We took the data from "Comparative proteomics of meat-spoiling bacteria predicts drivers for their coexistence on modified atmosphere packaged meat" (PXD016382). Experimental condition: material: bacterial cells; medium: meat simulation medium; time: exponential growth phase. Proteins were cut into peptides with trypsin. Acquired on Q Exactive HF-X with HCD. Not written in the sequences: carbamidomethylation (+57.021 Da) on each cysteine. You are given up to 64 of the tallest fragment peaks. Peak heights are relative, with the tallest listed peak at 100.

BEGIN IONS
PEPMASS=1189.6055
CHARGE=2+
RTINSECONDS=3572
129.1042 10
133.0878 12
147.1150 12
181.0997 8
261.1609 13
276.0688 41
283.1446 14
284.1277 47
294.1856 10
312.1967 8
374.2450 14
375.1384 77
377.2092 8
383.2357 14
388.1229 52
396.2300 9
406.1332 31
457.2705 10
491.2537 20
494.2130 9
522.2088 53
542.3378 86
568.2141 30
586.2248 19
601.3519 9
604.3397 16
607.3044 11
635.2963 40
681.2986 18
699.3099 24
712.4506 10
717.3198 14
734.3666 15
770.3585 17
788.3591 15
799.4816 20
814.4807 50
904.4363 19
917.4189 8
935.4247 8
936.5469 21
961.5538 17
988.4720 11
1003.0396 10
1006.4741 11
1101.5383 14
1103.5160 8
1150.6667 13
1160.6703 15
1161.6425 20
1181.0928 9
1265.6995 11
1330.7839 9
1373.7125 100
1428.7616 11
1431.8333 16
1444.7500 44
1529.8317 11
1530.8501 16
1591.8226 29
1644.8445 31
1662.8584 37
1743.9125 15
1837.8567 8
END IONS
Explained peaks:
- y5, 542.3378
- b3, 375.1384
- b4, 522.2088
- b2, 276.0688
- b5, 635.2963
- y15, 1644.8445
- y9, 936.5469
- y8, 799.4816
- y16, 1743.9125
- b6, 734.3666
- internal PNA, 283.1446
- y11, 1150.6667
- y1, 147.1150
- y14, 1529.8317
- y13, 1428.7616
- y12, 1265.6995
- y1-18, 129.1042
- y7, 712.4506
- precursor-17^2+, 1181.0928
- internal IPNA, 396.2300
- a4, 494.2130
Plausible peptides:
1. DCVFLVDTYDTLHSGIPNAIK (98%)
Formula: C106H164N26O34S; Theoretical neutral mass: 2377.1624 Da; Precursor mass error: +14.3 ppm; Observed mass: 2377.196 Da
Another precursor seems to contribute: TMGTLDTQVTGITTETQLILNK [z=2] - y2 261.1609, y3 374.2450, y10 1160.6703, y12 1330.7839, y13 1431.8333